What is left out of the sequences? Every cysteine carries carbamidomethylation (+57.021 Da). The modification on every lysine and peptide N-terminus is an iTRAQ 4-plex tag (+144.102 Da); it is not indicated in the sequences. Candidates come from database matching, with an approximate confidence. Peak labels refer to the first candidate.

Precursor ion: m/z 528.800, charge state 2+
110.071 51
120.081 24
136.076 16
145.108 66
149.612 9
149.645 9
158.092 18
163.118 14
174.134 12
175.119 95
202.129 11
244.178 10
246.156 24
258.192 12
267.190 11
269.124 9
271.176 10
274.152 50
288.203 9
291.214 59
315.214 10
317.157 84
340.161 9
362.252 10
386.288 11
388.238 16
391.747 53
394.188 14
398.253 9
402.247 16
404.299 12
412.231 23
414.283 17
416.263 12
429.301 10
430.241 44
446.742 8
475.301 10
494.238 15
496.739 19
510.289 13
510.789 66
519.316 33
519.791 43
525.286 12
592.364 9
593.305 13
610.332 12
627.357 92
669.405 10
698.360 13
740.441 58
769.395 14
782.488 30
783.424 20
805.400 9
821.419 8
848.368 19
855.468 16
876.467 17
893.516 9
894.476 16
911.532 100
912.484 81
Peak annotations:
175.119,y1 +R
288.203,y2 +L
627.357,y6
740.441,y7 +L
855.468,y8 +D
202.129,b1 +G
317.157,b2 +D
430.241,b3 +L
698.360,b6 +PGN
769.395,b7 +A
158.092,y1-17
271.176,y2-17
610.332,y6-17
412.231,b3-18
174.134,a1
402.247,a3
519.791,parent-18^2
269.124,int(PGN)
340.161,int(PGNA)
145.108,tag ion
Matches:
1. GDLPGNALR (0.99)
Theoretical neutral mass: 1055.5845 Da | Intensity explained: 40% | Cleavages seen: 6 of 8 | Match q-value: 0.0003 | Order not fixed by the main ion series: P4-N6

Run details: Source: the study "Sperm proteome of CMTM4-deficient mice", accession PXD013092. The biological material was derived from Mus musculus. Recorded for this sample: material: sperm; itraq mix: Cmtm4 knockout and wild type. The sample was digested using trypsin. Spectra from Q Exactive.